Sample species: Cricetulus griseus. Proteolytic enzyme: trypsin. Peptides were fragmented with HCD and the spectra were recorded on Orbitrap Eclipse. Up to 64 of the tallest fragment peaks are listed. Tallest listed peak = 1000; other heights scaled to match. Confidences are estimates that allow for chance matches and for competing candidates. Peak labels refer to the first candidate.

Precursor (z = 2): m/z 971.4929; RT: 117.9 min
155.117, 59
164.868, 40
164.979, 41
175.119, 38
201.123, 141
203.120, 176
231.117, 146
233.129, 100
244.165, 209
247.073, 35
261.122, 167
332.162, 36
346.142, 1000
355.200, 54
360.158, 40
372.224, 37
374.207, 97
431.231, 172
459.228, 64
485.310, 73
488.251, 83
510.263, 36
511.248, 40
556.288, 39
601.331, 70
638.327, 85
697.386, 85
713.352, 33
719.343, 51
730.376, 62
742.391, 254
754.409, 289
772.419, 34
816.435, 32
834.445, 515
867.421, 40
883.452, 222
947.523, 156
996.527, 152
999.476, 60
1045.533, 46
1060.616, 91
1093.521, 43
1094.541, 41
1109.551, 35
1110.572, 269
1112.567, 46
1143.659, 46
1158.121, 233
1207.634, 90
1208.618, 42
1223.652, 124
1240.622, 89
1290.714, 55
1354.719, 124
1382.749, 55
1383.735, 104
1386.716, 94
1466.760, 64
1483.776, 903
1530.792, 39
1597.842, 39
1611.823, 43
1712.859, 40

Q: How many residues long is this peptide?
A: A total of 17 residues.

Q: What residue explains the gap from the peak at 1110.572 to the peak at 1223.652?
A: The gap is 113.080, which matches leucine or isoleucine (L/I), residue mass 113.084.

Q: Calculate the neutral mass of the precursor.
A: The neutral mass is 1940.971 Da, from (m/z − 1.00728) × 2.

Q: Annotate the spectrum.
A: y2 +PK = 244.165, y3 +Q = 372.224, y4 +L = 485.310, y6 +PD = 697.386, y7 +G = 754.409, y8 +E = 883.452, y9 +L = 996.527, y10 +N = 1110.572, y11 +L = 1223.652, y12 +Y = 1386.716, y13 +P = 1483.776, y13++ = 742.391, b2 +VM = 231.117, b3 +D = 346.142, b4 +I = 459.228, b6 +PY = 719.343, y3-NH3 = 355.200, y13-NH3 = 1466.760, a2 = 203.120, a4 = 431.231, int(PY-CO) = 233.129, int(MD) = 247.073, int(PY) = 261.122, int(MDI) = 360.158, int(IPY) = 374.207, int(PYLN) = 488.251, int(PYLNL) = 601.331, int(PYLNLE) = 730.376

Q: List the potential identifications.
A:
1. VMDIPYLNLEGPDLQPK (fairly confident)
Probably co-isolated: LAM[Oxidation]QEFM[Oxidation]ILPVGASTFR (2+), giving y1 = 175.119, b3 = 332.162, y4 = 510.263, y6 = 638.327, y8 = 834.445, y9 = 947.523, y10 = 1060.616, y12 = 1354.719, y14 = 1611.823